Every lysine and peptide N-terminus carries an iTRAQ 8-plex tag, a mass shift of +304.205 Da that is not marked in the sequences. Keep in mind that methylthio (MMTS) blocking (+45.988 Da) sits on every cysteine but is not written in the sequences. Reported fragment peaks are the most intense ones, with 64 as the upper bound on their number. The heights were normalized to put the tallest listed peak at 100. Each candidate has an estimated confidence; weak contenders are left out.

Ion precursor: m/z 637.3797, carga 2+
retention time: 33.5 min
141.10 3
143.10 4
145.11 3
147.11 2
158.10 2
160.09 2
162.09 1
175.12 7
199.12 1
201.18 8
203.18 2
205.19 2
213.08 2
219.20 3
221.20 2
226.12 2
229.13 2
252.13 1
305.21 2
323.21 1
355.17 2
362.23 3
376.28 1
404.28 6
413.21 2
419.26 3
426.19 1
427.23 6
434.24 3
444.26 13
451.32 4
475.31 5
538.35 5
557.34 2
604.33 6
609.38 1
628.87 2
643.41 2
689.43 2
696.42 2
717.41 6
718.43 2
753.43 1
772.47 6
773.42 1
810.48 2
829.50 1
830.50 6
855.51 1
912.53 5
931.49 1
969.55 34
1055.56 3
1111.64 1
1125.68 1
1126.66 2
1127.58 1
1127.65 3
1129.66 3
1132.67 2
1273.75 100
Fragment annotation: {"y4": 444.26, "y1": 175.12, "b5": 717.41, "b6": 830.50, "y4-NH3": 427.23, "b4": 604.33, "y9": 912.53, "b1": 362.23, "b2": 419.26, "y2-NH3": 229.13, "precursor-NH3(2+)": 628.87, "y5": 557.34, "a5": 689.43, "y8": 855.51}
Candidates:
1. GGGQIIPTAR (confidence 99%)
Molecular formula: C48[13C]7H96N17[15N]O16; Precursor error: -0.7 ppm; Matched intensity: 21%; Backbone bonds with an ion: 6 of 9; Precursor neutral mass: 1272.745 Da; Residues whose order the peaks leave open: G3-Q4, P7-A9

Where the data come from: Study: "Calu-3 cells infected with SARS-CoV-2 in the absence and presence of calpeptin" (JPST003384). Source species: Homo sapiens. Cell lysate proteins digested and fractionated (apparently cation exchange, CEX fractions); 85 min LC gradient on a TripleTOF 5600. Experimental condition: strain: Calu-3; material: cells. Protein digestion was performed with trypsin. The data come from TripleTOF 5600.